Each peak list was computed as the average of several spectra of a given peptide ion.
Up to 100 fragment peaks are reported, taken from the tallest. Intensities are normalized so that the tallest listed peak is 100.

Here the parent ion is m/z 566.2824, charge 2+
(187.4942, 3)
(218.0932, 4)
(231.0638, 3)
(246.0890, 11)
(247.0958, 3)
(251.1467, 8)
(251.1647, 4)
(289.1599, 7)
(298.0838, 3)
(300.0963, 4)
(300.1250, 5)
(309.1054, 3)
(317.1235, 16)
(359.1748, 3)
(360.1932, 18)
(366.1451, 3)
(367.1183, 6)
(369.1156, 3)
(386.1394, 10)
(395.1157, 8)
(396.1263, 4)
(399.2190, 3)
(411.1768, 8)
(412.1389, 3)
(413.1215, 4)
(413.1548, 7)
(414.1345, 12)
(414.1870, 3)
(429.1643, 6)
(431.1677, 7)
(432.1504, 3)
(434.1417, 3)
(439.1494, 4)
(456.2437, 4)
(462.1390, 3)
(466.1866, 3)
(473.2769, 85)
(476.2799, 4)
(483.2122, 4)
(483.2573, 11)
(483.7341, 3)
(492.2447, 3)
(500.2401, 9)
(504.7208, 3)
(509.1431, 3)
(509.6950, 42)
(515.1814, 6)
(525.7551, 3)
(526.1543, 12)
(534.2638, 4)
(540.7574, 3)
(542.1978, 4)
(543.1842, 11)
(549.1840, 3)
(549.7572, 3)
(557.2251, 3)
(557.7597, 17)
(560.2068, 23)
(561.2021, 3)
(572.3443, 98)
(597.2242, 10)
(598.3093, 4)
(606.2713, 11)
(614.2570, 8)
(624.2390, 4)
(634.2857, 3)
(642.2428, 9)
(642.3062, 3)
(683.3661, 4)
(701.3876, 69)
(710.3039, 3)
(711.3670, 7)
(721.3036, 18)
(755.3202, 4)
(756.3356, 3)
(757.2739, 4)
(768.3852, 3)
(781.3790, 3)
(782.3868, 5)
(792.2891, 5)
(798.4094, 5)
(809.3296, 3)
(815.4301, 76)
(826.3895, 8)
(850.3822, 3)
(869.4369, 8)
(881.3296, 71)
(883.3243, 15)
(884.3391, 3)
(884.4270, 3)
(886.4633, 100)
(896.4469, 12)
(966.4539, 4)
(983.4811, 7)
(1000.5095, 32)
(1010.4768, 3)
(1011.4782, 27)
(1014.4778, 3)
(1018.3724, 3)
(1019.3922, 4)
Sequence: MNANEVIANR (0.99)
Explained peaks: {"218.0932": "a2", "246.0890": "b2", "247.0958": "b2 iso1", "289.1599": "y2", "300.0963": "b3-NH3", "300.1250": "internal-NAN", "317.1235": "b3", "360.1932": "y3", "399.2190": "y7-H2O++", "413.1548": "b4-H2O", "414.1345": "b4-NH3", "429.1643": "internal-NANE", "431.1677": "b4", "456.2437": "y4-NH3", "473.2769": "y4", "492.2447": "y9-NH3++", "542.1978": "b5-H2O", "543.1842": "b5-NH3", "557.7597": "precursor-NH3++", "560.2068": "b5", "561.2021": "b5 iso1", "572.3443": "y5", "642.2428": "b6-NH3", "683.3661": "y6-H2O", "701.3876": "y6", "755.3202": "b7-NH3", "756.3356": "b7-NH3 iso1", "798.4094": "y7-NH3", "815.4301": "y7", "869.4369": "y8-NH3", "886.4633": "y8", "983.4811": "y9-NH3", "1000.5095": "y9"}

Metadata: In terms of species, the sample is from Zea mays. These are CID spectra.